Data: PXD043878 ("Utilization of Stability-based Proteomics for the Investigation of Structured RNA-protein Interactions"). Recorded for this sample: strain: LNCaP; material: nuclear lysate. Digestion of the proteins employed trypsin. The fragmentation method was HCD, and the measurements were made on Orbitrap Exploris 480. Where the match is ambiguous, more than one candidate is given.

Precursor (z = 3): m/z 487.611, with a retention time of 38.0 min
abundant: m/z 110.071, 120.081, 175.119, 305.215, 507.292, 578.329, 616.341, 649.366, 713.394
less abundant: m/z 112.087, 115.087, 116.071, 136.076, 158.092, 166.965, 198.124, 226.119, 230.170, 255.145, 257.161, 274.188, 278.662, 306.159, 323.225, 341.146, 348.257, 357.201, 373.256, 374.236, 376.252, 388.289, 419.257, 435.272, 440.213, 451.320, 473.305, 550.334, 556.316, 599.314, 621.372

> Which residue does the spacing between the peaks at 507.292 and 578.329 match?
Gap 71.037: alanine (A), residue mass 71.037.

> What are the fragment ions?
y(1)+ +R (175.119), y(2)+ +V (274.188), y(3)+ +V (373.256), y(5)+ +QD (616.341), y(6)+ +P (713.394), y(6)++ (357.201), b(1)+ +(tmtpro)-A (376.252), b(2)+ +M (507.292), b(3)+ +A (578.329), b(4)+ +A (649.366), y(1)-NH3+ (158.092), y(2)-NH3+ (257.161), y(5)-NH3+ (599.314), a(1)+ (348.257), a(3)+ (550.334), a(4)+ (621.372), internal-PQ-CO (198.124), internal-PQ (226.119), internal-PQD (341.146), internal-VPQD (440.213), imm(R-NH3) (112.087), intact tag (305.215)

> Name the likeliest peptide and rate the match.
{"(tmtpro)-AMAAVPQDVVR": 0.99}

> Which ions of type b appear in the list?
b1, b2, b3 and b4.

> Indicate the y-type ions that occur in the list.
y1, y2, y3, y5 and y6.